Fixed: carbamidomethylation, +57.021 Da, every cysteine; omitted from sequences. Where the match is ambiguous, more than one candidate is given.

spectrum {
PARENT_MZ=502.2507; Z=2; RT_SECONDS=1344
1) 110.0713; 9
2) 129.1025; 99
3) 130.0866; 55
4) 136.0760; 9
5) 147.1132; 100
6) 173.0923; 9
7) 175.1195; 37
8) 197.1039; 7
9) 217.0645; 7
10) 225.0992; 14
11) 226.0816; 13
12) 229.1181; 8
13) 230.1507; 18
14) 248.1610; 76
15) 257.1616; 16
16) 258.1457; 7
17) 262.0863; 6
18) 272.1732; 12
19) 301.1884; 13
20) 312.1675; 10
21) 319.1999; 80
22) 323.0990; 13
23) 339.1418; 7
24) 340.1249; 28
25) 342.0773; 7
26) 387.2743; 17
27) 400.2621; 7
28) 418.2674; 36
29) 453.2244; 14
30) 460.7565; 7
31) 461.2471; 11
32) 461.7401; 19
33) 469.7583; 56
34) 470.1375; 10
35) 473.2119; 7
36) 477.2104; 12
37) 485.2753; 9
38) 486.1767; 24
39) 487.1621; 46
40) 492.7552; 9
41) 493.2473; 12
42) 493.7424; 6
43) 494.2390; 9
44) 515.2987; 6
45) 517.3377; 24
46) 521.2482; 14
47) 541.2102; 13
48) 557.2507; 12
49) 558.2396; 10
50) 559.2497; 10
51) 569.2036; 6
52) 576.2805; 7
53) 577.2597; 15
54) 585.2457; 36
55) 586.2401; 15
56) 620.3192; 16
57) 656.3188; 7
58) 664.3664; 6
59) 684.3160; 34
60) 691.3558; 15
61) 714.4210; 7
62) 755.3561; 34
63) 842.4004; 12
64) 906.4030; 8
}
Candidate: (-17.03)-QNNM(+15.99)VVATK (confident)
Precursor error: +6.4 ppm | Neutral mass: 1002.487 Da | Order taken from the database: Q1-N2
Fragment annotation:
  147.1132 y1+
  248.1610 y2+
  319.1999 y3+
  418.2674 y4+
  517.3377 y5+
  664.3664 y6+
  226.0816 b2+
  340.1249 b3+
  487.1621 b4+
  586.2401 b5+
  129.1025 y1-H2O+
  130.0866 y1-NH3+
  230.1507 y2-H2O+
  301.1884 y3-H2O+
  400.2621 y4-H2O+
  714.4210 y7-CH4SO+
  323.0990 b3-NH3+
  470.1375 b4-NH3+
  569.2036 b5-NH3+
  558.2396 a5+
  493.2473 precursor-H2O++
  493.7424 precursor-NH3++
  173.0923 internal-AT
  262.0863 internal-NM(+15.99)

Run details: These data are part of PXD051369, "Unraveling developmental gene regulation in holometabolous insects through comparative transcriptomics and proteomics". The sample derives from Bombyx mori. Peptides were generated by digestion with trypsin. Acquired on Orbitrap Exploris 480 with HCD.